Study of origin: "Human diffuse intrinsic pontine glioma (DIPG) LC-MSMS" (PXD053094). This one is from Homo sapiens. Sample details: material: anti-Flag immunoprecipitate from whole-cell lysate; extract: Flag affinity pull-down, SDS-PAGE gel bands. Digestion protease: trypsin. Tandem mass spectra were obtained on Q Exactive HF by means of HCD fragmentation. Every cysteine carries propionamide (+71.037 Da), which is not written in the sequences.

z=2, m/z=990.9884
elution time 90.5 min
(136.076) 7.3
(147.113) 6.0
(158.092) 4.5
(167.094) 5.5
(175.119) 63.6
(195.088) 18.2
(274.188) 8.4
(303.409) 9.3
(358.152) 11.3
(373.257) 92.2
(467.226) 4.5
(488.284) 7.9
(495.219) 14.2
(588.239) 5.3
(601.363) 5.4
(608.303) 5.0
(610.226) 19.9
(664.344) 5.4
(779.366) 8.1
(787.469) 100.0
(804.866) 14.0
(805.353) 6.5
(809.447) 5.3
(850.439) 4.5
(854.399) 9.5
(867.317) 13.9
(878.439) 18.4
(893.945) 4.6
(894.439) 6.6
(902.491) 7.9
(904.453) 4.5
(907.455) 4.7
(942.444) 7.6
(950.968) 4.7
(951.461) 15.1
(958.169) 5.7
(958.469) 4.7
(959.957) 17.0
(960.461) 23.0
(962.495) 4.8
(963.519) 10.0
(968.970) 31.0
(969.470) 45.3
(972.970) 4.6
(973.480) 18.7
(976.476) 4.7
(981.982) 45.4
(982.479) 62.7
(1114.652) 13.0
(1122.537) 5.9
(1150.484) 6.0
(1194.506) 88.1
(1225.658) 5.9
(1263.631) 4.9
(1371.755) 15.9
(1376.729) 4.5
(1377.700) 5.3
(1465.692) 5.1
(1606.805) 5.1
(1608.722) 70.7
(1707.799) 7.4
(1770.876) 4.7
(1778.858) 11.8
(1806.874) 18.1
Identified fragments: 175.119 -> y1, 274.188 -> y2, 373.257 -> y3, 488.284 -> y4, 601.363 -> y5, 787.469 -> y7, 902.491 -> y8, 1114.652 -> y10, 1371.755 -> y13, 893.945 -> y16++, 195.088 -> b2, 358.152 -> b3, 610.226 -> b5, 867.317 -> b8, 1194.506 -> b11, 1608.722 -> b15, 804.866 -> b15++, 1707.799 -> b16, 854.399 -> b16++, 1806.874 -> b17, 158.092 -> y1-NH3, 1606.805 -> y15-NH3, 167.094 -> a2, 1778.858 -> a17, 981.982 -> precursor-H2O++, 982.479 -> precursor-NH3++, 136.076 -> immonium Y, 894.439 -> y16++ 13C
Potential peptides:
- GHYTEGAELVDSVLDVVR with a sodium ion in place of a proton (+21.982 Da) (unlocalised) (very likely)